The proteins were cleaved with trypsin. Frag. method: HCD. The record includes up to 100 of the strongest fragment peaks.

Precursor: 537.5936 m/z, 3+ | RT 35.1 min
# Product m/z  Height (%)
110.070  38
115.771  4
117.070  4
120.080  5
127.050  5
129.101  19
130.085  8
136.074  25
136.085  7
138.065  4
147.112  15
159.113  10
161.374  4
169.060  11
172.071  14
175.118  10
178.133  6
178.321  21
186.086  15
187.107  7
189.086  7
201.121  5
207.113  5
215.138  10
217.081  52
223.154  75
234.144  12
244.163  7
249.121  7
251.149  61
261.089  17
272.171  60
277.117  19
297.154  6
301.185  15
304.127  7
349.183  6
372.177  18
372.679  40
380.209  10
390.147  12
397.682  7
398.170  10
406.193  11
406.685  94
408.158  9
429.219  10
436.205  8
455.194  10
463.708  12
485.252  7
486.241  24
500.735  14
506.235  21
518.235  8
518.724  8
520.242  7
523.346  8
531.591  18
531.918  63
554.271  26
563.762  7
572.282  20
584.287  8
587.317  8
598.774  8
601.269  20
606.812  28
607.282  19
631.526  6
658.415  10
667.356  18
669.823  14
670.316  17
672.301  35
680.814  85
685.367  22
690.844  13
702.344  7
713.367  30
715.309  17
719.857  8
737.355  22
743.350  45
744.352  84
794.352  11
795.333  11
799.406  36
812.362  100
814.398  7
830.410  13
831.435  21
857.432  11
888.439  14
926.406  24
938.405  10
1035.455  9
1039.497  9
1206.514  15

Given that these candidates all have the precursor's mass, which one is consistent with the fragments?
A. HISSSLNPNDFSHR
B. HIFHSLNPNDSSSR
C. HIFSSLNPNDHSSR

C, i.e. HIFSSLNPNDHSSR.

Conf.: 0.99
Peaks accounted for: 812.362 y7+, 406.685 y7++, 680.814 y12++, 223.154 a2+, 531.918 prec-NH3+++, 251.149 b2+, 110.070 Imm-H, 799.406 b7+, 672.301 y12-NH3++, 554.271 b5-H2O+, 486.241 y4+, 926.406 y8+, 737.355 y13++, 685.367 b6+, 572.282 b5+, 601.269 y5+, 607.282 y11++, 667.356 b6-H2O+, 531.591 prec-H2O+++, 715.309 y6+, 463.708 y8++, 794.352 y7-H2O+, 795.333 y7-NH3+, 455.194 y8-NH3++, 175.118 y1+, 398.170 y7-NH3++, 380.209 b3-H2O+, 1039.497 y9+, 598.774 y11-NH3++, 520.242 y9++, 563.762 y10++, 397.682 y7-H2O++, 485.252 b4+, 349.183 y3+, 120.080 Imm-F, 201.121 internal SL